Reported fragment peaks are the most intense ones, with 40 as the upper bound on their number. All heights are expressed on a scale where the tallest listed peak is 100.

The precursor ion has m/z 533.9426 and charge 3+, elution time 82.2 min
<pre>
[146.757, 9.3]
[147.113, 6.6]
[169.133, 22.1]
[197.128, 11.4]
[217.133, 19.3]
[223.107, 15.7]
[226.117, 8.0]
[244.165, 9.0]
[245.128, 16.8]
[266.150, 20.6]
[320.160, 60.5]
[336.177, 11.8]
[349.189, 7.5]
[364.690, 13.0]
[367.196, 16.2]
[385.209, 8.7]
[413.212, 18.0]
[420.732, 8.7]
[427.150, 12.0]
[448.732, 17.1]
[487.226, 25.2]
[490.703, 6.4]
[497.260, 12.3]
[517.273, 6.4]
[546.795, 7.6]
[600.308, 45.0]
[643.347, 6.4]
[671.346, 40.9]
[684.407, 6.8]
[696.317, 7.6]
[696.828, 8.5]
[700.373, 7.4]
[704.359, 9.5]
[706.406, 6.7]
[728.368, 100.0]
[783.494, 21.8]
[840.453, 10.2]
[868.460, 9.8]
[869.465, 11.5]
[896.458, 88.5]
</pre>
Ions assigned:
  223.107 y2 +FG
  320.160 y3 +P
  704.359 y7
  487.226 b4
  600.308 b5 +L
  671.346 b6 +A
  336.177 b6(2+)
  728.368 b7 +G
  364.690 b7(2+)
  413.212 b8(2+) +P
  896.458 b9 +A
  448.732 b9(2+)
  497.260 b10(2+) +P
  546.795 b11(2+) +V
  643.347 a6
  700.373 a7
  868.460 a9
  169.133 int PV-CO
  197.128 int PV
  217.133 int PF-CO
  226.117 int AGP
  245.128 int PF
  266.150 int PAP
  385.209 int PVST
Candidate peptides: {"[Carbamidomethyl]-RSDALAGPAPVSTPFG": "60%", "RSD[Carbamidomethyl]ALAGPAPVSTPFG": "10%"}

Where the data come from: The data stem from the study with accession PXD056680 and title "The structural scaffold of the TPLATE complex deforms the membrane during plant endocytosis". Source species: Arabidopsis thaliana. Digest: trypsin.